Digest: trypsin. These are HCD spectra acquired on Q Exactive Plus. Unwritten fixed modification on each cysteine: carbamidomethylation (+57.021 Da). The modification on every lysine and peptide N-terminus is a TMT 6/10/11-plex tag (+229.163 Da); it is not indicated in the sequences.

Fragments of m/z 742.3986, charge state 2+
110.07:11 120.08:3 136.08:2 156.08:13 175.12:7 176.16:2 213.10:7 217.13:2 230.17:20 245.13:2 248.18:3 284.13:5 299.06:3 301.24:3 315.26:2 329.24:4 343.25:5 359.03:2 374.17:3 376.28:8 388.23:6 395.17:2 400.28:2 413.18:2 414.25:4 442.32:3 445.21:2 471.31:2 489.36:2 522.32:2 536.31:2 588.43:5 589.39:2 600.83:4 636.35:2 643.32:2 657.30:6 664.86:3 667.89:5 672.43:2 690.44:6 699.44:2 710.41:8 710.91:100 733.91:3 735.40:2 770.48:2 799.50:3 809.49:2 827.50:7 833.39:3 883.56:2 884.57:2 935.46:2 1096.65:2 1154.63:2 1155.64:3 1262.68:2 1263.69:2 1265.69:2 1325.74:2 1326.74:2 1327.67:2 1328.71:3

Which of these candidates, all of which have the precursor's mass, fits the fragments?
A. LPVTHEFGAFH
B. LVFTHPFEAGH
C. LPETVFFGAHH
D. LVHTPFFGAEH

It's B: LVFTHPFEAGH. Ion matches (b and y): 4 for A, 16 for B, 4 for C and 7 for D.

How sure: secure, 99%
Interpreted peaks: 156.08: y1, 213.10: y2, 284.13: y3, 413.18: y4, 657.30: y6, 343.25: b1, 442.32: b2, 589.39: b3, 690.44: b4, 827.50: b5, 414.25: b5++, 536.31: b7++, 600.83: b8++, 636.35: b9++, 1328.71: b10, 664.86: b10++, 395.17: y4-H2O, 672.43: b4-H2O, 809.49: b5-H2O, 315.26: a1, 799.50: a5, 374.17: int PFE, 445.21: int PFEA, 110.07: immonium H, 120.08: immonium F, 230.17: intact tag